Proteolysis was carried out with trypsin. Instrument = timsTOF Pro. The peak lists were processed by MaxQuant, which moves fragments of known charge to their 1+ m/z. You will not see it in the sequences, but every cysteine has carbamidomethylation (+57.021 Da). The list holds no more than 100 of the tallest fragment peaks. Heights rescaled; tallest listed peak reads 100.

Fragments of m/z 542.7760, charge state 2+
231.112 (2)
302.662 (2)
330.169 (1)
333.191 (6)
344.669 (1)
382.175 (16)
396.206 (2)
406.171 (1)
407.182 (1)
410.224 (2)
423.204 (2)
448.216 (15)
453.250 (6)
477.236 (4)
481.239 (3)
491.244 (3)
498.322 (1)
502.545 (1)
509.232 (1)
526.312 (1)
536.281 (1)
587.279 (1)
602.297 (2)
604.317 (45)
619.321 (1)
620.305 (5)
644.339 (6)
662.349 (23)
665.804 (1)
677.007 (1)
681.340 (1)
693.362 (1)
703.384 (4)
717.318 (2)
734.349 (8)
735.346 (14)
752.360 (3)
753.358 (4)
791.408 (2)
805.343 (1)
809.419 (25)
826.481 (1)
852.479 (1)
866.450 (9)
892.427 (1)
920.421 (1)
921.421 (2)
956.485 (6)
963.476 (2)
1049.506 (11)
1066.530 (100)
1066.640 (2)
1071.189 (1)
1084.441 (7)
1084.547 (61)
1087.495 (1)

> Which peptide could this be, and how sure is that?
QFFK[+86.0368]DWK (confidence 0.90)

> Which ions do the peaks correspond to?
mz,ion
333.191,y2
396.206,y5-H2O++
406.171,b3-NH3
423.204,b3
448.216,y3
477.236,int FK[+86.0368]D
619.321,b4-H2O
620.305,b4-NH3
644.339,y4-H2O
662.349,y4
734.349,b5-H2O
752.360,b5
791.408,y5-H2O
809.419,y5
920.421,b6-H2O
921.421,b6-NH3
956.485,y6
1084.547,precursor

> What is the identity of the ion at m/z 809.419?
m/z 809.419 is y5: the last 5 residues (FKDWK), charge 1+.

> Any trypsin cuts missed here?
Zero.

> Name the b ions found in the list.
b3 and b5.

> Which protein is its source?
Scinderin (Scin, Q60604), residues 342 to 348.